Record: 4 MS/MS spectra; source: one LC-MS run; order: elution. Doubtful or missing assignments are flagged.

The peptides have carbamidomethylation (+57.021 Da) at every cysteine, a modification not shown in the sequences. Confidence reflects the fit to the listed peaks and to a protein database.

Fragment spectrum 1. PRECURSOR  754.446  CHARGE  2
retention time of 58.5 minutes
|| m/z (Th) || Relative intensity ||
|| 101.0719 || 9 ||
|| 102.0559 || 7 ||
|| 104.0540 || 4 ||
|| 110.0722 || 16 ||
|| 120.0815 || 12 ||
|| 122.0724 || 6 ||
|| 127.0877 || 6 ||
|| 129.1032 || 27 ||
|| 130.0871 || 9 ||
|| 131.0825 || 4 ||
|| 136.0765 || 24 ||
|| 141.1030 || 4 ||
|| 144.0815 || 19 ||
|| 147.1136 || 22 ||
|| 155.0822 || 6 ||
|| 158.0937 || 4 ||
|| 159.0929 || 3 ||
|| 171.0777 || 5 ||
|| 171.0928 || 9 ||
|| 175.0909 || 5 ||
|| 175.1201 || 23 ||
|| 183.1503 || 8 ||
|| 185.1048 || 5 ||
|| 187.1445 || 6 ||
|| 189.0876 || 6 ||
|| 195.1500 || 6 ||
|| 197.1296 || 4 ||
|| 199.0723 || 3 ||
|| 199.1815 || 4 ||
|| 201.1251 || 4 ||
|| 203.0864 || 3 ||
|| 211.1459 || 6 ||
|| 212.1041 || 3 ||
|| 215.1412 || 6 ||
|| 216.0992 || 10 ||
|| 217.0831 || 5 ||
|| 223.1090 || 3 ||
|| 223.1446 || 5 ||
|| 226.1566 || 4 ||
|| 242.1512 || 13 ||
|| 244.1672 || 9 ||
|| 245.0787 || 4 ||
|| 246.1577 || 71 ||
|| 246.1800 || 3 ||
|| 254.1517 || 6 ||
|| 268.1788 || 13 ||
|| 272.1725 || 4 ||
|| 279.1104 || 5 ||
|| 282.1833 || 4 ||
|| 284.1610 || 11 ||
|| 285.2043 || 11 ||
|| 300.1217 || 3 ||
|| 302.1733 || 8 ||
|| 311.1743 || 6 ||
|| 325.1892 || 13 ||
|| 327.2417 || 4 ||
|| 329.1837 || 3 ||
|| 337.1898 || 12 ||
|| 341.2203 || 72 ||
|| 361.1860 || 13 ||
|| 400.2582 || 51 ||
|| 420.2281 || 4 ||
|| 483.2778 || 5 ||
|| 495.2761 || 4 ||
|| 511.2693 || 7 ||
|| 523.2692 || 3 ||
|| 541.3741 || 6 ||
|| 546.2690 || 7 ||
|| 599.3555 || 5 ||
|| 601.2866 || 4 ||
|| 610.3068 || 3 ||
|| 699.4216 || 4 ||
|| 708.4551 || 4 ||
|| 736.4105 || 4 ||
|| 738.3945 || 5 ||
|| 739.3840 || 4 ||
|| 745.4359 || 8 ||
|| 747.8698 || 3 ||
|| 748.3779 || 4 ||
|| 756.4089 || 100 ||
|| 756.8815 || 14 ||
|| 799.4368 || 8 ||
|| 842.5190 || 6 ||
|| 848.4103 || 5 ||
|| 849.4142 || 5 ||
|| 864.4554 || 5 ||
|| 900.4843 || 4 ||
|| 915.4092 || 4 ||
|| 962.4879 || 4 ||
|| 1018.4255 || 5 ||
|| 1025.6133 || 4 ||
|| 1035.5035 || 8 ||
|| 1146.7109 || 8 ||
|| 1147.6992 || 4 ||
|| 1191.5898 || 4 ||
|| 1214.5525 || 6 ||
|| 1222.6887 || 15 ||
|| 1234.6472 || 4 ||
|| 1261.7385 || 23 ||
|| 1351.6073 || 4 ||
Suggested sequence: KRPNVIPIIDDAR at M+1 - 0.65
Assigned peaks: 158.0937 = y1-NH3, 175.1201 = y1, 246.1577 = y2, 268.1788 = b2-NH3, 285.2043 = b2, 311.1743 = internal PNV, 361.1860 = y3, 708.4551 = b6, 745.4359 = prec-NH3^2, 799.4368 = y7, 1146.7109 = b10, 1222.6887 = y11, 1261.7385 = b11

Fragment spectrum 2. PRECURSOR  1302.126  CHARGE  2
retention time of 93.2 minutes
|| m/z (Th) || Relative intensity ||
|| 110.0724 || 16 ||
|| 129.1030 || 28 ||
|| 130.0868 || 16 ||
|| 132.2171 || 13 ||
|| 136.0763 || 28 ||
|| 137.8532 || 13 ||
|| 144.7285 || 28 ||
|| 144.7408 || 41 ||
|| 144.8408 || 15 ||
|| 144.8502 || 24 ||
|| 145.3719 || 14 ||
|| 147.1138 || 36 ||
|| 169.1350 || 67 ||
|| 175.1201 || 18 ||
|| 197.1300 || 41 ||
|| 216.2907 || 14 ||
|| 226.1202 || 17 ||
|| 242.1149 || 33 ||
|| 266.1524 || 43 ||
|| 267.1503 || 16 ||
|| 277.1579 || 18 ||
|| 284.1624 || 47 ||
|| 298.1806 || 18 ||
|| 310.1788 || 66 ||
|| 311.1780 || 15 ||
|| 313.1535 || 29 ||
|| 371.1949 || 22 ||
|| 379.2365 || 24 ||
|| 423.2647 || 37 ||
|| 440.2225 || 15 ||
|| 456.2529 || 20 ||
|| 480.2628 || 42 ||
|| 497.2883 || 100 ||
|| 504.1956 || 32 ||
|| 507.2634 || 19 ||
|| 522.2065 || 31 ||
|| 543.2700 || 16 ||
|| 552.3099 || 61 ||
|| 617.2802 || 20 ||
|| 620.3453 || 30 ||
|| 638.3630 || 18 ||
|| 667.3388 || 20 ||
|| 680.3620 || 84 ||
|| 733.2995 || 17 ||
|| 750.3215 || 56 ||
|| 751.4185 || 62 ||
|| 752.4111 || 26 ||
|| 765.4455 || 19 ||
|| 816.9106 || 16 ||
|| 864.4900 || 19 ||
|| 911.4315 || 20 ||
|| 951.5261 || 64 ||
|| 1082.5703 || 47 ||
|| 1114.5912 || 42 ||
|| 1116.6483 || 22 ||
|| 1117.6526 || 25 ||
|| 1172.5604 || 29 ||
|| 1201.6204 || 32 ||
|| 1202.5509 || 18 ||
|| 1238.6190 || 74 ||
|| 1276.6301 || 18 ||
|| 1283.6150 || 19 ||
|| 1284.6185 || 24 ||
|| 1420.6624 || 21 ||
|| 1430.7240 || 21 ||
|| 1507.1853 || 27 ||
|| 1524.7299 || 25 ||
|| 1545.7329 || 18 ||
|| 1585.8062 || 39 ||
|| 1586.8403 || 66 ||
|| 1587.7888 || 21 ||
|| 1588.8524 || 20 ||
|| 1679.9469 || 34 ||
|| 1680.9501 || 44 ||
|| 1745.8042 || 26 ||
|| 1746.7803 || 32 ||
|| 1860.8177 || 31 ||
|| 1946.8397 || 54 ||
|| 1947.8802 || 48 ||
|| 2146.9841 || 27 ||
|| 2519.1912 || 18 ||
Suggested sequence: GTTPVSISNNSDN(+0.98)NSYSLAGAEIYK - 0.30; else GTTPVSISNNSDNN(+0.98)SYSLAGAEIYK - 0.30; else GTTPVSISN(+0.98)NSDNNSYSLAGAEIYK - 0.20; else GTTPVSISNN(+0.98)SDNNSYSLAGAEIYK - 0.10
Assigned peaks (best match): 129.1030 = y1-H2O, 130.0868 = y1-NH3, 136.0763 = immonium Y, 147.1138 = y1, 242.1149 = b3-H2O, 266.1524 = internal PVS-H2O, 284.1624 = internal PVS, 298.1806 = internal TPV, 310.1788 = y2, 371.1949 = internal GAEI, 423.2647 = y3, 456.2529 = b5, 543.2700 = b6, 552.3099 = y4, 638.3630 = b7-H2O, 680.3620 = y6, 751.4185 = y7, 864.4900 = y8, 951.5261 = y9, 1114.5912 = y10, 1172.5604 = y22^2, 1201.6204 = y11, 1545.7329 = y14, 1746.7803 = y16, 1860.8177 = y17, 1947.8802 = y18

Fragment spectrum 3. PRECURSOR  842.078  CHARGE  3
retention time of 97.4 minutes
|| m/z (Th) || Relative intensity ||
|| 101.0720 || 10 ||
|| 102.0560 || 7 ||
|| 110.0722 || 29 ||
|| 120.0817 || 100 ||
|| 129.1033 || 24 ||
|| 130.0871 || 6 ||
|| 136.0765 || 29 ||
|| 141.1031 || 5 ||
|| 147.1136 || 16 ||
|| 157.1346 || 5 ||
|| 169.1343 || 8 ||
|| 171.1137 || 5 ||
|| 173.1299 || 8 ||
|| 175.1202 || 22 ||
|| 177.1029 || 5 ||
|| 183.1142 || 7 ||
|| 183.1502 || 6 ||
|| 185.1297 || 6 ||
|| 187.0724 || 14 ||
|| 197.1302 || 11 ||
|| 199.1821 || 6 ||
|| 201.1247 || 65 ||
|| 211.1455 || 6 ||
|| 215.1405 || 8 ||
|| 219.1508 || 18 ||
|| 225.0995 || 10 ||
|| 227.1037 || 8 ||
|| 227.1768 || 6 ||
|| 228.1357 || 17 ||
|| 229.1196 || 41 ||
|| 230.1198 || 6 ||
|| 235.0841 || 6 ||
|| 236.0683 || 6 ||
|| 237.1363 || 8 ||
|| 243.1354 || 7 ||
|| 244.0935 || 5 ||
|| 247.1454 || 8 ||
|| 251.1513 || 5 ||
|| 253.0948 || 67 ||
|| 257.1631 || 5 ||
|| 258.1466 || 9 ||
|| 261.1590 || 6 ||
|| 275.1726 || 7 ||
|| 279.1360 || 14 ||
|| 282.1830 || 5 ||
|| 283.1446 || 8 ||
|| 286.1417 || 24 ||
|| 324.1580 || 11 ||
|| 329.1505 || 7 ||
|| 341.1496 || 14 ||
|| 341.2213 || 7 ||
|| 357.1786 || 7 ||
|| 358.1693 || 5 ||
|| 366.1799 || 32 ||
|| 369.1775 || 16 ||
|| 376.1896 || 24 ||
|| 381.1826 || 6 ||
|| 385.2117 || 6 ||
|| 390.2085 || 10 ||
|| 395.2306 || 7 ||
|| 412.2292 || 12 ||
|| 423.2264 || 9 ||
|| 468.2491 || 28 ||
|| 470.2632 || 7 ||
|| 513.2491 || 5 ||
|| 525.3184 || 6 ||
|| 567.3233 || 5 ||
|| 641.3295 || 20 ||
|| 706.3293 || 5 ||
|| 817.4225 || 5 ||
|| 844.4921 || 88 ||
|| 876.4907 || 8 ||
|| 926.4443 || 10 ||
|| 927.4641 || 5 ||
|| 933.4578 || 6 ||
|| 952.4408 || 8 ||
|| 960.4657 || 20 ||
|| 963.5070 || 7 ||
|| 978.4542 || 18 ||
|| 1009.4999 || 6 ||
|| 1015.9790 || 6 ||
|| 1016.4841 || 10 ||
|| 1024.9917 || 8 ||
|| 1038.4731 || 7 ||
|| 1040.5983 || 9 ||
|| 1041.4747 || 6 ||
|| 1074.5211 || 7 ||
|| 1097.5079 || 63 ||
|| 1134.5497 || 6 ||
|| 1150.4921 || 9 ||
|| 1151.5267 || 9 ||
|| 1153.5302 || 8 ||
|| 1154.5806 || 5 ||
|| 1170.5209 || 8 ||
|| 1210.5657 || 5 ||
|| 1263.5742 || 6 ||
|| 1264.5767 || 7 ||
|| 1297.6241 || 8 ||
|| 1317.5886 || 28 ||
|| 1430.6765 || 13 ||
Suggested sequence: DLFVEPENIEKDNYYELHQK at M+1 - 0.90
Assigned peaks: 101.0720 = immonium Q, 102.0560 = immonium E, 110.0722 = immonium H, 120.0817 = immonium F, 129.1033 = y1-H2O, 130.0871 = y1-NH3, 136.0765 = immonium Y, 147.1136 = y1, 201.1247 = a2, 229.1196 = b2, 257.1631 = y2-H2O, 258.1466 = y2-NH3, 275.1726 = y2, 341.1496 = internal PEN, 357.1786 = internal ENI, 376.1896 = b3, 412.2292 = y3, 525.3184 = y4, 817.4225 = y6, 960.4657 = y15^2, 1015.9790 = y16-H2O^2, 1016.4841 = y16-NH3^2, 1024.9917 = y16^2, 1074.5211 = y17^2, 1297.6241 = b11-NH3

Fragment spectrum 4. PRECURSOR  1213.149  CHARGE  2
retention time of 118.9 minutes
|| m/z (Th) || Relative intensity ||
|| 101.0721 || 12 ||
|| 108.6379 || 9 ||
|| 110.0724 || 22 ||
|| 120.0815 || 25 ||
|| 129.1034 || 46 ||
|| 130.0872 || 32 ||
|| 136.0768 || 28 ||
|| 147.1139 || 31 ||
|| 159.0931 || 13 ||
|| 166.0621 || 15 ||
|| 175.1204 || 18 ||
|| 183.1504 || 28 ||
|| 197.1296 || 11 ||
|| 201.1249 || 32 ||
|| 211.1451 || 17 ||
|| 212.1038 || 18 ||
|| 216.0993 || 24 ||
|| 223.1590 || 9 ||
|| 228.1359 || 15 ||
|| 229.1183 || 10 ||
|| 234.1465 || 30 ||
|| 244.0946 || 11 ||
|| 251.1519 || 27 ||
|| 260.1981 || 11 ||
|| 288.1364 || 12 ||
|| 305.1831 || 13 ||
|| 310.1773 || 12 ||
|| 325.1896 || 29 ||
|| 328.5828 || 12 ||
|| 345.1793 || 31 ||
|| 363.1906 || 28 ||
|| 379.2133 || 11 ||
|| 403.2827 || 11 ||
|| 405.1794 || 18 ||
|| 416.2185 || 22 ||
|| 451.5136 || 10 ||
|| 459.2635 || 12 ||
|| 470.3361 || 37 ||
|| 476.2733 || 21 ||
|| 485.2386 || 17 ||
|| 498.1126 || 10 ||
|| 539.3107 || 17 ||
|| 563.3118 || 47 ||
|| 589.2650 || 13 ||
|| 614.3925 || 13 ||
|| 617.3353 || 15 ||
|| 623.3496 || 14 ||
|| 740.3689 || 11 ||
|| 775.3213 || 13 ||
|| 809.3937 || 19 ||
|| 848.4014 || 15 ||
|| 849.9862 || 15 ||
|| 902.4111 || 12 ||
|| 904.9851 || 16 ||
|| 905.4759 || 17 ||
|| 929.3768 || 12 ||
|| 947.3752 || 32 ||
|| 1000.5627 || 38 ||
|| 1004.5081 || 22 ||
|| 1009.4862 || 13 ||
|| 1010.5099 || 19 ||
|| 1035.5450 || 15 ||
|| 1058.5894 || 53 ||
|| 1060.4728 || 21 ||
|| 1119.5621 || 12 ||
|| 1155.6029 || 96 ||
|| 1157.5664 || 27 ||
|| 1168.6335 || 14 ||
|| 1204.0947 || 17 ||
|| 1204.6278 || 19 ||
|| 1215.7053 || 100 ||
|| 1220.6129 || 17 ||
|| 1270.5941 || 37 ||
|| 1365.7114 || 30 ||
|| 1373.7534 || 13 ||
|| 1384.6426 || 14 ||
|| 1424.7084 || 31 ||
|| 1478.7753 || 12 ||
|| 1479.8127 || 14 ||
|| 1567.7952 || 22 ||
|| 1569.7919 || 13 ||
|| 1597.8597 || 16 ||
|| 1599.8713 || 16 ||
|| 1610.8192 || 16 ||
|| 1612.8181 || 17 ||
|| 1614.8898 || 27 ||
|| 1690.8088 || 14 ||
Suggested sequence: ISSQLSPNPHYSLPNLLSIESK at M+1 - 0.90
Assigned peaks: 101.0721 = immonium Q, 110.0724 = immonium H, 129.1034 = y1-H2O, 130.0872 = y1-NH3, 136.0768 = immonium Y, 147.1139 = y1, 201.1249 = b2, 234.1465 = y2, 325.1896 = internal LPN, 345.1793 = y3-H2O, 363.1906 = y3, 416.2185 = b4, 476.2733 = y4, 563.3118 = y5, 809.3937 = b15-H2O^2, 904.9851 = y16^2, 1000.5627 = y9, 1424.7084 = b13, 1597.8597 = y14

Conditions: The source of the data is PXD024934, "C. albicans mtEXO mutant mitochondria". The biological material was derived from Candida albicans. Sample details: material: isolated mitochondria; extract: FASP trypsin digest. Enzymatic digestion was performed using trypsin. The instrument in this experiment was LTQ Orbitrap Elite; ions were fragmented by HCD.